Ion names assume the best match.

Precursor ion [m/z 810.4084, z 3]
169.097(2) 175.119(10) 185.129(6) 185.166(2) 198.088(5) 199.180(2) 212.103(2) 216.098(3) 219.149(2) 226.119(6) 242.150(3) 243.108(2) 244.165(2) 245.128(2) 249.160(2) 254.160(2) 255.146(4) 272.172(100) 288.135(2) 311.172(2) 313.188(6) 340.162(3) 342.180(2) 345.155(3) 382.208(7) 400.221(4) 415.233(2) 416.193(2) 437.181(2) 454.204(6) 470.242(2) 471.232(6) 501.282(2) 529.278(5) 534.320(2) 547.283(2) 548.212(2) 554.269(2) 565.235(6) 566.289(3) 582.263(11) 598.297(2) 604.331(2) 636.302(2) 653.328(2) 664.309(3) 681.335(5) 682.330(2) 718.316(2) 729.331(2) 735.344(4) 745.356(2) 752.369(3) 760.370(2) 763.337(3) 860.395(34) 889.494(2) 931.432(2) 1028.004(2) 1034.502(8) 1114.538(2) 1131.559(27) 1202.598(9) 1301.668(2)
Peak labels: 175.119 y1 +R, 272.172 y2 +P, 1034.502 y8, 1131.559 y9 +P, 566.289 y9^2+, 1202.598 y10 +A, 1301.668 y11 +V, 185.129 b2 +AI, 313.188 b3 +Q, 400.221 b4 +S, 547.283 b5 +F, 254.160 y2-H2O, 255.146 y2-NH3, 1114.538 y9-NH3, 382.208 b4-H2O, 529.278 b5-H2O, 169.097 internal AP, 198.088 internal QS-H2O, 216.098 internal QS, 226.119 internal PQ, 242.150 internal IQ, 243.108 internal QN, 245.128 internal FP, 340.162 internal PQN, 342.180 internal NQV, 454.204 internal PQNN, 470.242 internal PPFQ, 582.263 internal PQNNQ, 598.297 internal PPFQQ, 681.335 internal PQNNQV
Likeliest peptide: AIQSFPQNNQVAPPFQQFDPR (prob. 99%)
PTMs: none
Formula: C110H161N31O32
Precursor mass error: +4.5 ppm
Share of listed intensity explained: 69%
Bonds covered: 10 of 20
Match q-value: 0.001
Protein match: CCCH-type zinc finger protein oma-1 (oma-1, G5EC86)
Observed mass: 2428.203 Da
Residues whose order the peaks leave open: A1-I2, P6-Q10, P14-D19

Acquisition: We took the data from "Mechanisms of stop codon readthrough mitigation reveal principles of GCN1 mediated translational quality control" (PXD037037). The study covers Caenorhabditis elegans and Homo sapiens. Digestion protease: trypsin. MS2 spectra: HCD, acquired on Q Exactive HF.